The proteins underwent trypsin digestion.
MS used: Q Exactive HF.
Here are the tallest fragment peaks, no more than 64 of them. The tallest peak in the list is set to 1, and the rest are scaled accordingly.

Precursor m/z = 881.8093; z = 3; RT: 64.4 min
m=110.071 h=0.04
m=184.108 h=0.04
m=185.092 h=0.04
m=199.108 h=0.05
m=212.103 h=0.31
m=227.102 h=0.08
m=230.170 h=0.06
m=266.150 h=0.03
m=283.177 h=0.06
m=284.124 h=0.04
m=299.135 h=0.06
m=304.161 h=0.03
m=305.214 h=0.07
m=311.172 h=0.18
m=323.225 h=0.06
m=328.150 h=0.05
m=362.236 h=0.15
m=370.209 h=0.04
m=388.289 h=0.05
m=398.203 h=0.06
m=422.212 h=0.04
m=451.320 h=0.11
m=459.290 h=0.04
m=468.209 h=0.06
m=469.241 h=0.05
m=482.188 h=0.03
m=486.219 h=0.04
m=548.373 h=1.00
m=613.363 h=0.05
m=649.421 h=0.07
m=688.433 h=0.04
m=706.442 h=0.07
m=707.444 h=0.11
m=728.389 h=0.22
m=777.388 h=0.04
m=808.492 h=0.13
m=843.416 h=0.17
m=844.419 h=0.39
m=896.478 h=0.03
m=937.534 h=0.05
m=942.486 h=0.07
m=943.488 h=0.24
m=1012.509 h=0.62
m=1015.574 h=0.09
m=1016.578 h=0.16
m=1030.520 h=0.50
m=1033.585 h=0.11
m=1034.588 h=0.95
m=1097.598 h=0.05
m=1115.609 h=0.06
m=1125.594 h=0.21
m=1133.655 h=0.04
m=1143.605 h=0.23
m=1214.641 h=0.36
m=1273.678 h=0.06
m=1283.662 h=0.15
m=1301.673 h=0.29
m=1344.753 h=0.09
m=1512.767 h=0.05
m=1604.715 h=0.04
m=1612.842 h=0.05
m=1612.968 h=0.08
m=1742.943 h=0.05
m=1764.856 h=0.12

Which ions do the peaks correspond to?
{"y1+ +K[TMTpro]": 451.320, "y2+ +P": 548.373, "y3+ +T": 649.421, "y4+ +G": 706.442, "y7+ +PET": 1033.585, "b1+ +[TMTpro]-G": 362.236, "b2+ +P": 459.290, "b4+ +PG": 613.363, "b5+ +D": 728.389, "b6+ +D": 843.416, "b7+ +V": 942.486, "y4-H2O+": 688.433, "y7-H2O+": 1015.574, "internal SPN": 299.135, "internal PNV": 311.172, "internal PET": 328.150, "internal SPNV": 398.203, "internal PPGDD": 482.188, "internal PETGT": 486.219, "tag ion": 305.214}

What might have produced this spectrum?
[TMTpro]-GPPGDDVSIASPNVPETGTPK[TMTpro]
Probability correct: 0.99
Alternative assignments: -

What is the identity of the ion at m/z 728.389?
The m/z 728.389 peak is b5+, meaning the first 5 residues (GPPGD), charge 1+.

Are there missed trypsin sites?
No missed sites.

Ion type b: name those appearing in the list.
b1, b2, b4, b5, b6 and b7.

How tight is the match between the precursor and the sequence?
m/z calculated: 881.8089. Resulting error: +0.5 ppm.